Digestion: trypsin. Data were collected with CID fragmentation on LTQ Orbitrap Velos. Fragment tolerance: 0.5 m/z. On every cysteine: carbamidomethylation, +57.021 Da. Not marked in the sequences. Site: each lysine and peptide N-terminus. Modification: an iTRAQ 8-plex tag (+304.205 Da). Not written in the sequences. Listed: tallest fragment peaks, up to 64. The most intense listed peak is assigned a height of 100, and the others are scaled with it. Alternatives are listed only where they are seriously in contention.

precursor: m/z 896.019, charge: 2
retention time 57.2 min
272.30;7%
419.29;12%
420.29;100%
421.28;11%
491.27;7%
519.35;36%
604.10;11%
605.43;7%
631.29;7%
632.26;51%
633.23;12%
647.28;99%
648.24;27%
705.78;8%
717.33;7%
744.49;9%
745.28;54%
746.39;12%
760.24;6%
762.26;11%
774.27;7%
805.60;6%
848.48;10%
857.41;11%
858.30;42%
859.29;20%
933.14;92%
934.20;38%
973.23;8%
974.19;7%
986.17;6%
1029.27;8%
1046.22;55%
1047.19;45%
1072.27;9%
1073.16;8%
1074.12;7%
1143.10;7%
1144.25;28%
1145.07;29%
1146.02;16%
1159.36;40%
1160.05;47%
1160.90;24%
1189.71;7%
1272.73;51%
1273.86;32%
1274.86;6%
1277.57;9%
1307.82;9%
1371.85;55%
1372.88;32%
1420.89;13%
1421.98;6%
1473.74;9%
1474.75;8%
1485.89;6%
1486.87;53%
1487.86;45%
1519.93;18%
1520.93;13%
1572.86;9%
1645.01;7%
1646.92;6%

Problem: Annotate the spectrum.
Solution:
mz,ion
272.30,y2
420.29,b1
421.28,b1 13C
491.27,a2
519.35,b2
604.10,a3
632.26,b3
633.23,b3 13C
647.28,y5
648.24,y5 13C
717.33,a4
745.28,b4
746.39,b4 13C
762.26,y6
858.30,b5
859.29,b5 13C
933.14,y8
934.20,y8 13C
1029.27,b7 or y9-NH3
1046.22,y9
1047.19,y9 13C
1159.36,y10
1272.73,y11
1273.86,y11 13C
1307.82,b9
1371.85,y12
1372.88,y12 13C
1420.89,b10
1421.98,b10 13C
1519.93,b11
1520.93,b11 13C

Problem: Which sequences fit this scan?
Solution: DVLLLGNDYIVPR (firm)

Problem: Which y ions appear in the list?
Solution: y2, y5, y6, y8, y9, y10, y11 and y12.

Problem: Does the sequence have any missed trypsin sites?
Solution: No, none.

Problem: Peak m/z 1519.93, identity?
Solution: Peak m/z 1519.93 -> b11: the first 11 residues (DVLLLGNDYIV), charge 1+.